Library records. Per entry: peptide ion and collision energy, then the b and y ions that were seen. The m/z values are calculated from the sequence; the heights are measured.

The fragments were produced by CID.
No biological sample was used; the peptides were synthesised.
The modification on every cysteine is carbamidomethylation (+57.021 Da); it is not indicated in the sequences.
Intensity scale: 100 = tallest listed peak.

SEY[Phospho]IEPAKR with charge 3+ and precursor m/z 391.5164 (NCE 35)
175.119:2.0 y1 | 217.082:12.0 b2 | 236.156:26.0 y4++ | 303.214:2.0 y2 | 357.219:11.0 y6++ | 460.112:4.0 b3
471.304:17.0 y4 | 478.734:100.0 y7++ | 543.255:8.0 y8++ | 573.196:7.0 b4 | 600.346:2.0 y5 | 702.238:4.0 b5

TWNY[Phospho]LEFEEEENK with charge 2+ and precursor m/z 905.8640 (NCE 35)
261.156:1.0 y2 | 288.134:8.0 b2 | 390.198:6.0 y3 | 402.177:6.0 b3 | 462.701:2.0 y7++ | 519.241:14.0 y4
583.764:2.0 y9++ | 645.207:35.0 b4 | 648.284:37.0 y5 | 705.279:3.0 y10++ | 758.291:22.0 b5 | 762.301:9.0 y11++
777.326:47.0 y6 | 855.340:11.0 y12++ | 887.333:100.0 b6 | 924.395:78.0 y7 | 1034.402:21.0 b7 | 1053.437:53.0 y8
1163.444:19.0 b8 | 1166.521:51.0 y9 | 1292.487:12.0 b9 | 1409.551:15.0 y10 | 1421.530:9.0 b10 | 1523.594:49.0 y11
1550.572:6.0 b11 | 1664.615:4.0 b12

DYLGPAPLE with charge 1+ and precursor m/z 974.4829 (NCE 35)
358.197:46.0 y3 | 429.234:4.0 y4 | 449.203:1.0 b4 | 526.287:35.0 y5 | 546.256:1.0 b5 | 583.309:95.0 y6
617.293:52.0 b6 | 696.393:75.0 y7 | 714.346:5.0 b7 | 827.430:100.0 b8 | 859.456:4.0 y8

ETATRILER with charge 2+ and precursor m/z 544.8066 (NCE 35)
175.119:61.0 y1 | 231.098:2.0 b2 | 265.668:1.0 y4++ | 304.162:18.0 y2 | 343.719:3.0 y5++ | 394.243:4.0 y6++
417.246:21.0 y3 | 429.761:13.0 y7++ | 457.751:1.0 b8++ | 480.285:100.0 y8++ | 530.330:33.0 y4 | 559.283:7.0 b5
672.367:5.0 b6 | 686.431:2.0 y5 | 785.452:23.0 b7 | 914.494:99.0 b8

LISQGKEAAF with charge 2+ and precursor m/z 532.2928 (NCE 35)
166.086:27.4 y1 | 227.175:17.8 b2 | 237.123:5.5 y2 | 311.663:2.7 y6++ | 314.207:5.5 b3 | 414.235:4.1 b8++
419.209:19.2 y8++ | 437.203:2.7 y4 | 442.266:16.4 b4 | 449.753:100.0 b9++ | 475.751:12.3 y9++ | 499.287:4.1 b5
565.298:2.7 y5 | 622.320:15.1 y6 | 627.382:2.7 b6 | 750.378:4.1 y7 | 756.425:2.7 b7 | 827.462:13.7 b8
837.410:61.6 y8 | 898.499:79.4 b9 | 950.494:5.5 y9

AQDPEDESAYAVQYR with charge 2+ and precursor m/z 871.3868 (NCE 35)
315.130:9.5 b3 | 338.182:14.3 y2 | 412.183:3.6 b4 | 435.727:1.2 y7++ | 466.241:56.0 y3 | 479.243:2.4 y8++
541.225:8.3 b5 | 543.764:4.8 y9++ | 565.309:38.1 y4 | 601.278:6.0 y10++ | 636.346:66.7 y5 | 656.252:20.2 b6
665.799:4.8 y11++ | 714.326:100.0 y12++ | 771.839:47.6 y13++ | 785.295:34.5 b7 | 799.410:65.5 y6 | 835.868:29.8 y14++
943.364:28.6 b9 | 957.479:48.8 y8 | 1086.521:29.8 y9 | 1106.427:39.3 b10 | 1177.464:27.4 b11 | 1201.548:20.2 y10
1276.533:41.7 b12 | 1330.591:7.1 y11 | 1404.591:10.7 b13 | 1427.644:47.6 y12 | 1542.671:20.2 y13 | 1567.655:8.3 b14

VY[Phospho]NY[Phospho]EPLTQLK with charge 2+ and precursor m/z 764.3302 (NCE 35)
260.197:6.0 y2 | 301.697:3.0 y5++ | 343.105:20.0 b2 | 388.255:7.0 y3 | 457.148:7.0 b3 | 489.303:24.0 y4
536.260:1.0 y8++ | 593.281:6.0 y9++ | 602.387:5.0 y5 | 699.440:100.0 y6 | 700.178:92.0 b4 | 714.796:37.0 y10++
828.483:32.0 y7 | 829.221:45.0 b5 | 926.273:5.0 b6 | 1039.357:18.0 b7 | 1071.512:16.0 y8 | 1140.405:6.0 b8
1185.555:42.0 y9 | 1268.464:6.0 b9 | 1381.548:7.0 b10